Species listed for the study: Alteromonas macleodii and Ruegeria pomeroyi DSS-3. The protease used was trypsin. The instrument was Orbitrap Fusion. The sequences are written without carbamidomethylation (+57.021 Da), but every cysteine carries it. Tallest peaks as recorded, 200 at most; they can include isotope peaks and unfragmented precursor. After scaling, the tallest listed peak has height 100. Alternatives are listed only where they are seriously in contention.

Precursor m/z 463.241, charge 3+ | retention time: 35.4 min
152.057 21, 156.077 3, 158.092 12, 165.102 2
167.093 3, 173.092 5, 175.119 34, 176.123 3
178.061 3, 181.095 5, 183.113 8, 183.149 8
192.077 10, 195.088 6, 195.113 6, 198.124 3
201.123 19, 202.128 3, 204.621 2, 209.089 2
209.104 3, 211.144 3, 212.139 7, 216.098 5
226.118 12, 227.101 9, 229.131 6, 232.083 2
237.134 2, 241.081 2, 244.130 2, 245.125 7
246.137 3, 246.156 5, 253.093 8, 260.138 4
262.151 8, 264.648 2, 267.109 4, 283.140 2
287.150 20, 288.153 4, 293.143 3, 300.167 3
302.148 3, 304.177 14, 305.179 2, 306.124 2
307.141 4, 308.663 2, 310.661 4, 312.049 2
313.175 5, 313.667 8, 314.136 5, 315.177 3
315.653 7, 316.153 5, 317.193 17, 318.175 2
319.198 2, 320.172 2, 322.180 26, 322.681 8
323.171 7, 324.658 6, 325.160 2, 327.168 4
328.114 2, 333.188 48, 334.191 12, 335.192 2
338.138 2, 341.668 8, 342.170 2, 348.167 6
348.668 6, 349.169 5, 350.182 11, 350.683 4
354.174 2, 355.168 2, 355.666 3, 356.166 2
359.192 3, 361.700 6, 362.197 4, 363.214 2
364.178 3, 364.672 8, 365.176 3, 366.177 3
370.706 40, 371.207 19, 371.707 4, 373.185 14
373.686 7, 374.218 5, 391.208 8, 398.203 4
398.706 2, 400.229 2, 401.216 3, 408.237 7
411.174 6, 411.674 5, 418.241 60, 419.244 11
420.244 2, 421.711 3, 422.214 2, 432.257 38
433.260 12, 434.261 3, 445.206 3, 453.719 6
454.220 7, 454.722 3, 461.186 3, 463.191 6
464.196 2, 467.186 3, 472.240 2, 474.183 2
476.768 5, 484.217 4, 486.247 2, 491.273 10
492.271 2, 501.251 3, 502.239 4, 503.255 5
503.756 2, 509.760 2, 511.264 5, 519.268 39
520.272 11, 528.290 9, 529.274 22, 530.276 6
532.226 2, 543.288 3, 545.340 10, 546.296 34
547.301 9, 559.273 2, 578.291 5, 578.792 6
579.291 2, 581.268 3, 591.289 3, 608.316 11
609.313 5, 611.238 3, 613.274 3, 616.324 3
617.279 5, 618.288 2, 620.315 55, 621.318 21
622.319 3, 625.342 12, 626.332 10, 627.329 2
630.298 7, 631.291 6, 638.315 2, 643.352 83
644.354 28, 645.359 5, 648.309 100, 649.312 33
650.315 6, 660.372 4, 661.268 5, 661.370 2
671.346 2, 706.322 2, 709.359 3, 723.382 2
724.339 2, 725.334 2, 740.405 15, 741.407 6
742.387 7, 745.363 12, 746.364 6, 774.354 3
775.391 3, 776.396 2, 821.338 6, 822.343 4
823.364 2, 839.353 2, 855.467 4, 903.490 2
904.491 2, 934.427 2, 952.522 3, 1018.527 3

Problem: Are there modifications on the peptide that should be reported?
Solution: Negative.

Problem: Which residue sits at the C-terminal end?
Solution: The residue is arginine (R).

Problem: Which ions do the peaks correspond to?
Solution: 158.092 = y1-NH3, 173.092 = internal TA, 175.119 = y1, 176.123 = y1 isotope, 195.113 = internal PP, 198.124 = internal PQ-CO, 216.098 = internal SQ, 226.118 = internal PQ, 227.101 = internal EP, 229.131 = y2-NH3, 244.130 = internal TAA, 246.156 = y2, 260.138 = b4²⁺, 264.648 = y5-H2O²⁺, 287.150 = b2-NH3, 288.153 = b2-NH3 isotope, 300.167 = y3-NH3, 304.177 = b2, 305.179 = b2 isotope, 313.175 = y6-H2O²⁺, 313.667 = y6-NH3²⁺, 315.653 = b5-H2O²⁺, 316.153 = b5-H2O²⁺ isotope, 317.193 = y3, 322.180 = y6²⁺, 322.681 = y6²⁺ isotope, 323.171 = internal PPQ, 324.658 = b5²⁺, 325.160 = b5²⁺ isotope, 327.168 = internal PQT, 361.700 = y7-H2O²⁺, 362.197 = y7-NH3²⁺, 363.214 = a3, 364.178 = b6-H2O²⁺, 364.672 = b6-NH3²⁺, 365.176 = b6-NH3²⁺ isotope, 370.706 = y7²⁺, 371.207 = y7²⁺ isotope, 371.707 = y7²⁺ 2nd isotope, 373.185 = b6²⁺, 373.686 = b6²⁺ isotope, 391.208 = b3, 398.203 = internal PQTA, 400.229 = y4-H2O, 401.216 = y4-NH3, 418.241 = y4, 419.244 = y4 isotope, 420.244 = y4 2nd isotope, 421.711 = b7²⁺, 422.214 = b7²⁺ isotope, 491.273 = a4, 502.239 = b4-NH3, 519.268 = b4, 520.272 = b4 isotope, 528.290 = y5-H2O, 529.274 = y5-NH3, 530.276 = y5-NH3 isotope, 546.296 = y5, 547.301 = y5 isotope, 620.315 = a5, 621.318 = a5 isotope, 622.319 = a5 2nd isotope, 625.342 = y6-H2O, 626.332 = y6-NH3, 630.298 = b5-H2O, 643.352 = y6, 644.354 = y6 isotope, 645.359 = y6 2nd isotope, 648.309 = b5, 649.312 = b5 isotope, 650.315 = b5 2nd isotope, 723.382 = y7-NH3, 740.405 = y7, 741.407 = y7 isotope, 745.363 = b6, 746.364 = b6 isotope

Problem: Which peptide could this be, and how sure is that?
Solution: FRSQEPPQTAAR
Est. probability: 0.99
Looks chimeric with: EVHDKDDLVASR, charge 3, m/z 461.90; its peaks: 262.151 = y2, 333.188 = y3, 366.177 = b3, 432.257 = y4, 545.340 = y5, 660.372 = y6, 775.391 = y7, 839.353 = b7, 903.490 = y8